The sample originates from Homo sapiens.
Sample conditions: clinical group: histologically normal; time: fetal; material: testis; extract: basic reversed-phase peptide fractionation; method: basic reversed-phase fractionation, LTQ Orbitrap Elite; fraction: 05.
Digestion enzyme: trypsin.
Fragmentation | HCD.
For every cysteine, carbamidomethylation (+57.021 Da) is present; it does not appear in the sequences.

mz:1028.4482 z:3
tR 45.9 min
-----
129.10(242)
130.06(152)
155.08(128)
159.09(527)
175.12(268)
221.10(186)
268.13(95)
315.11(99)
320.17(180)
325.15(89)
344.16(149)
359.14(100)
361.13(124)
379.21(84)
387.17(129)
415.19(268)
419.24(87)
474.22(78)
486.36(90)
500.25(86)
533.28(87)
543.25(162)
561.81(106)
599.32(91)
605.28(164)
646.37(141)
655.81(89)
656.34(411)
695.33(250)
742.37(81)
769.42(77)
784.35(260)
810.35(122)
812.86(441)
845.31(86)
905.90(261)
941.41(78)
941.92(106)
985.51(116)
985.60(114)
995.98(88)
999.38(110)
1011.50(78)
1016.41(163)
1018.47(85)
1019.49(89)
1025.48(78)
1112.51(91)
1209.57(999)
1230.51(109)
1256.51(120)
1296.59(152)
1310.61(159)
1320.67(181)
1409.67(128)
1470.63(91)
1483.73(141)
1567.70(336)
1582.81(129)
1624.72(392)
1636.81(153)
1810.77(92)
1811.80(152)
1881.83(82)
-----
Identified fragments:
y1 +R: 175.12
y3 +GF: 379.21
y6 +CGV: 695.33
y7 +D: 810.35
y9 +SK: 1025.48
y10 +S: 1112.51
y11 +P: 1209.57
y11²⁺: 605.28
y12 +T: 1310.61
y12²⁺: 655.81
y13 +C: 1470.63
y14 +P: 1567.70
y14²⁺: 784.35
y15 +G: 1624.72
y15²⁺: 812.86
y16 +W: 1810.77
y16²⁺: 905.90
y17 +A: 1881.83
y17²⁺: 941.41
b10: 1016.41
b10-NH3: 999.38
b12-NH3: 1256.51
int(GP): 155.08
int(GPC): 315.11
int(PCT): 359.14
int(AEW): 387.17
imm. W: 159.09
y17²⁺ M+1: 941.92
Hits:
* (carb)-KGGPGSECAEWAWGPCTPSSKDCGVGFR	0.99
Mods: carbamylation on the N-terminus
Elemental formula: C130H191N39O43S3
Backbone bonds with an ion: 14 of 27
Species: Homo sapiens
Order not shown by the fragments: K1-E10, S20-K21, C23-V25, G26-F27